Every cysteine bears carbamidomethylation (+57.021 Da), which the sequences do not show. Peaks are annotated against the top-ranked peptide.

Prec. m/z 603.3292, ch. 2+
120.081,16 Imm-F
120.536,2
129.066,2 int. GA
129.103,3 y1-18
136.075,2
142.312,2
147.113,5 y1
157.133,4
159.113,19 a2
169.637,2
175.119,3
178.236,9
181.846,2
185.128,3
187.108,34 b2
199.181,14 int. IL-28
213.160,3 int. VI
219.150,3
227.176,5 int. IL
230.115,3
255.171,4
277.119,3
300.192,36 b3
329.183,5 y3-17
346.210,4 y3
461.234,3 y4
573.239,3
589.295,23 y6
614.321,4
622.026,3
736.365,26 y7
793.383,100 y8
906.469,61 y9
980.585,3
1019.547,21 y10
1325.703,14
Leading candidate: SVILGFGADQAK
Certainty: 0.99
Modified residues: none | Formula: C54H88N14O17 | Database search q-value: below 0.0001 | Protein: Glyoxalase domain-containing protein 4 (LOC113491685, A0A7E5V8F7) | Residues: 170-181 | Organism: Trichoplusia ni | Precursor neutral mass: 1204.644 Da | Residues the ladder does not order: S1-V2, G7-A8, Q10-A11

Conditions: Organisms in this study: Spodoptera frugiperda and Trichoplusia ni. Recorded for this sample: strain: High Five; material: cells; extract: tryptic peptides, high pH reversed-phase prefractionated; method: MaxQuant Andromeda peak list, HCD FTMS. The protein sample was treated with trypsin for digestion. Peaks come from MaxQuant's processed lists, in which most multiply charged fragments are given as 1+.